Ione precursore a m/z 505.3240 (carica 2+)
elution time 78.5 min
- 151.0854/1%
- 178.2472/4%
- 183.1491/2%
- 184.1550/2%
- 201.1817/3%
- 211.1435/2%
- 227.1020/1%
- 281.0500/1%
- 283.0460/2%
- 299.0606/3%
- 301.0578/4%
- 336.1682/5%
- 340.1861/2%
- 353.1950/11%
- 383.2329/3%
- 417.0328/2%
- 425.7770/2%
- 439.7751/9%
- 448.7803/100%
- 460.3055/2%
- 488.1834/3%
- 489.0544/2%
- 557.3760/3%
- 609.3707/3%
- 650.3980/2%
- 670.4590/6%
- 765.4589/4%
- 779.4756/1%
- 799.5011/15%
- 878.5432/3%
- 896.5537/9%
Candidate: IPELRLGVL
How sure: 0.99
Formula: C47H84N12O12; Theoretical neutral mass: 1008.6332 Da; Bonds covered: 7 of 8; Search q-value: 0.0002; Organism: Homo sapiens; Order not shown by the fragments: L6-G7
Interpreted peaks:
- 151.0854/1% [?]
- 178.2472/4% [?]
- 183.1491/2% [a2]
- 184.1550/2% [?]
- 201.1817/3% [?]
- 211.1435/2% [b2]
- 227.1020/1% [internal-PE]
- 281.0500/1% [?]
- 283.0460/2% [?]
- 299.0606/3% [?]
- 301.0578/4% [?]
- 336.1682/5% [?]
- 340.1861/2% [b3]
- 353.1950/11% [?]
- 383.2329/3% [?]
- 417.0328/2% [?]
- 425.7770/2% [?]
- 439.7751/9% [b8^2+]
- 448.7803/100% [y8^2+]
- 460.3055/2% [?]
- 488.1834/3% [?]
- 489.0544/2% [?]
- 557.3760/3% [y5]
- 609.3707/3% [b5]
- 650.3980/2% [?]
- 670.4590/6% [y6]
- 765.4589/4% [?]
- 779.4756/1% [b7]
- 799.5011/15% [y7]
- 878.5432/3% [b8]
- 896.5537/9% [y8]

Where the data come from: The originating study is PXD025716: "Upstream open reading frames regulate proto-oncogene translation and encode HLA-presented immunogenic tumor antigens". Derived from Homo sapiens. Experimental condition: material: CD34-enriched hematopoietic progenitor cells from mobilized blood; clinical group: benign (no hematological malignancy); extract: HLA class I peptides (W6/32 immunoaffinity); method: nano-LC-MS/MS, Orbitrap Fusion Lumos, CID, positive. The peptides were analyzed without enzymatic digestion. How were the ions fragmented? By CID.